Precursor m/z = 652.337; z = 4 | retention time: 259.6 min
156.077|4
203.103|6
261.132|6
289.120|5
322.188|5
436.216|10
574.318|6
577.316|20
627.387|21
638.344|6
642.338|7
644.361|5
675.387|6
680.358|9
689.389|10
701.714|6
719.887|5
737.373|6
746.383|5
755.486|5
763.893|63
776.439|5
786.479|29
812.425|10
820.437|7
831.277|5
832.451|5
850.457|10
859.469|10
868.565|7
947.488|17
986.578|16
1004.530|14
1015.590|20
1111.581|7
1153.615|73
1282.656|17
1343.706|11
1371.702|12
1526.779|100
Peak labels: 156.077 is y1 +H, 1153.615 is y10, 577.316 is y10^2, 1282.656 is y11 +E, 1526.779 is y13 +PF, 763.893 is y13^2, 820.437 is y14^2 +L, 701.714 is y19^3, 203.103 is a2, 322.188 is int LAH
Interpretation: TEC(cam)LAALAHLPFEPNVRPSLFSH
Posterior probability: 0.90
Runners-up: none close
Elemental formula: C118H180N32O33S
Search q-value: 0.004
Order taken from the database: T1-L4, A5-H9, P11-F12, P14-S22

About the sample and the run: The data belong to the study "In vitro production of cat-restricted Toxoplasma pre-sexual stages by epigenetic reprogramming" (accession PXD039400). Species in the dataset: Homo sapiens and Toxoplasma gondii RH. Experimental condition: strain: RH AP2XII-1 mAID / AP2XI-2 mAID; material: infected human foreskin fibroblast cells; genotype: AP2XII-1 and AP2XI-2 conditional double knockdown (auxin-inducible degron); treatment: indole-3-acetic acid (AP2 depletion); time: 48 h; medium: DMEM with 10% fetal bovine serum. Cleavage enzyme: trypsin. These spectra were measured on Q Exactive HF.